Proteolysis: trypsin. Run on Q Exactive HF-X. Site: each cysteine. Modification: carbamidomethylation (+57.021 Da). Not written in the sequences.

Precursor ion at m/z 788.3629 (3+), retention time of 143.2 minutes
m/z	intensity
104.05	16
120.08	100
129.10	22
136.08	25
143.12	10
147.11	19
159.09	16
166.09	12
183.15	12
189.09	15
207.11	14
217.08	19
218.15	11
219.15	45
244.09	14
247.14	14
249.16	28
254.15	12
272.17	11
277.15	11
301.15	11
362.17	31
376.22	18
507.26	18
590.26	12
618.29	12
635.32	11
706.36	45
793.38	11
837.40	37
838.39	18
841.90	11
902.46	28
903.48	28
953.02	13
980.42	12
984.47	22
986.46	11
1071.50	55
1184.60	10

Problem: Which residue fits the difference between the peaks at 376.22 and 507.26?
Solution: It works out to 131.04, which fits methionine (M) (residue mass 131.04).

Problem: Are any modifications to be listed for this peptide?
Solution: None.

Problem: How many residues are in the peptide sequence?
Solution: Residue count: 23.

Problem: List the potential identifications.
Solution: YIGTQGGGMDQAISFMAQMGTAK
Probability: 99%
Alternatives: none close

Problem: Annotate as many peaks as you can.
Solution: 104.05 is M immonium, 120.08 is F immonium, 129.10 is y(1)-H2O, 136.08 is Y immonium, 147.11 is y(1), 218.15 is y(2), 244.09 is DQ internal, 249.16 is a(2), 277.15 is b(2), 376.22 is y(4), 507.26 is y(5), 618.29 is y(6)-NH3, 635.32 is y(6), 706.36 is y(7), 837.40 is y(8), 980.42 is b(10), 984.47 is y(9), 1071.50 is y(10)

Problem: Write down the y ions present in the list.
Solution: y1, y2, y4, y5, y6, y7, y8, y9 and y10.

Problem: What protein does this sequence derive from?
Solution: N-acetylgalactosamine kinase (DPMN_060696, A0A9D4C6E5, Dreissena polymorpha), residues 182 to 204; number of other genes with the same peptide: 1.

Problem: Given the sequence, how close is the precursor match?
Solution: Calculated m/z 788.3658 implies an error of -3.7 ppm.